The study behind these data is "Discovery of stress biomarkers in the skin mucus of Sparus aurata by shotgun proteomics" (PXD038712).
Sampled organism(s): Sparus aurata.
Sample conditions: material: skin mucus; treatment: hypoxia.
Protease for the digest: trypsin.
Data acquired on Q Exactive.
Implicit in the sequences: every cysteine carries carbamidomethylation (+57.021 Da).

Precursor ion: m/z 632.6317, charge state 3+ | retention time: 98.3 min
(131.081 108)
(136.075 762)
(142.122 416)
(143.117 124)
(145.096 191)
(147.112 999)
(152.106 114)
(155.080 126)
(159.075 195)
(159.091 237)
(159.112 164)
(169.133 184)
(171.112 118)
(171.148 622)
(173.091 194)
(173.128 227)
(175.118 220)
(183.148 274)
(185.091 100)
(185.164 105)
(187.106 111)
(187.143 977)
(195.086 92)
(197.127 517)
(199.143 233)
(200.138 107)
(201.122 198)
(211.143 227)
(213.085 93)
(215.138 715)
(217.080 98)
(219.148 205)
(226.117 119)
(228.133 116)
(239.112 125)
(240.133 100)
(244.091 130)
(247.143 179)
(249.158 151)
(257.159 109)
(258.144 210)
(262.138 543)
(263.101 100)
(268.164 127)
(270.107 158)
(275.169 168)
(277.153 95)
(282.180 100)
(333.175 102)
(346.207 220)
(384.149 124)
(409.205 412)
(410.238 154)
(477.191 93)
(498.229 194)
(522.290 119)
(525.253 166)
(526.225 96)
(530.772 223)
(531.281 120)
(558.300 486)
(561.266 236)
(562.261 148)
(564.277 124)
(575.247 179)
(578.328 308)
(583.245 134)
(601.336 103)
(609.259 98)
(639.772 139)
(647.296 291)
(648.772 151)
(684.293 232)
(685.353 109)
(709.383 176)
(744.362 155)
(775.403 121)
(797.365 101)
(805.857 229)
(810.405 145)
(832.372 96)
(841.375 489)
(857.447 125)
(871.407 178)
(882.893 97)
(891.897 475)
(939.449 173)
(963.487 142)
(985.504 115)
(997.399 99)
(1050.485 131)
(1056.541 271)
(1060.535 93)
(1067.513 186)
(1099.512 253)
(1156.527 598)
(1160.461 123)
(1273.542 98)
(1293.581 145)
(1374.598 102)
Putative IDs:
1) ITASETHGPMGEYLFDK (99%)
Mods: none
Error: -2.0 ppm
Share of listed intensity explained: 39%
Bonds covered: 12 of 16
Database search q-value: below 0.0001
Protein match: Ferritin (zgc:56095, A0A671Y778)
Location: 156-172
Precursor neutral mass: 1894.873 Da
Fragment annotation: 147.112 y1; 262.138 y2; 409.205 y3; 522.290 y4; 685.353 y5; 871.407 y7; 1099.512 y9; 1156.527 y10; 1293.581 y11; 647.296 y11^2; 805.857 y14^2; 841.375 y15^2; 891.897 y16^2; 215.138 b2; 797.365 b8; 1374.598 b13; 832.372 y15-18^2; 882.893 y16-18^2; 197.127 b2-18; 268.164 b3-18; 187.143 a2; 136.075 imm. Y